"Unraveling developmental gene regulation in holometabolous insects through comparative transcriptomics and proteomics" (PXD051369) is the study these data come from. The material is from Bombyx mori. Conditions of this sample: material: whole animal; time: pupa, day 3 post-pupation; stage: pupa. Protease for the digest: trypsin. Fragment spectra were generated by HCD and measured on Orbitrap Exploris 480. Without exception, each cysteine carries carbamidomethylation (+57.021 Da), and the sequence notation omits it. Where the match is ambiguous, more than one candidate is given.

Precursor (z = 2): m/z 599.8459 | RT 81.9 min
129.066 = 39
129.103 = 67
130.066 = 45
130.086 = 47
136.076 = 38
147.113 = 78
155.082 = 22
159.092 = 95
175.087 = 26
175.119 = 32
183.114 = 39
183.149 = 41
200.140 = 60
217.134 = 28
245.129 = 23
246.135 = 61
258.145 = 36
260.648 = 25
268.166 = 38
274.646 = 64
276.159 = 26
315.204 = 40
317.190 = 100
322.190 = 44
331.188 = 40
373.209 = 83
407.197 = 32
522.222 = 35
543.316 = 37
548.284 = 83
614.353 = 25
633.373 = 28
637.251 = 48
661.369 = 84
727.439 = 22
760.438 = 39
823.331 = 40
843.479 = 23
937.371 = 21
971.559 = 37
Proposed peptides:
  QVPFIAPVAEK (99%)
Mass error: +1.2 ppm
Explained intensity: 26%
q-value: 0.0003
Protein: Uncharacterized protein (A0A8R1WMT0)
Taxon: Bombyx mori
Residues whose order the peaks leave open: Q1-V2, P3-F4, P7-A9
Fragment assignments: y1 at 147.113, y1-H2O at 129.103, a2 at 200.140, y1-NH3 at 130.086, internal-APV at 268.166, y5 at 543.316, y9 at 971.559, y2-H2O at 258.145, y2 at 276.159, y6 at 614.353, y7 at 727.439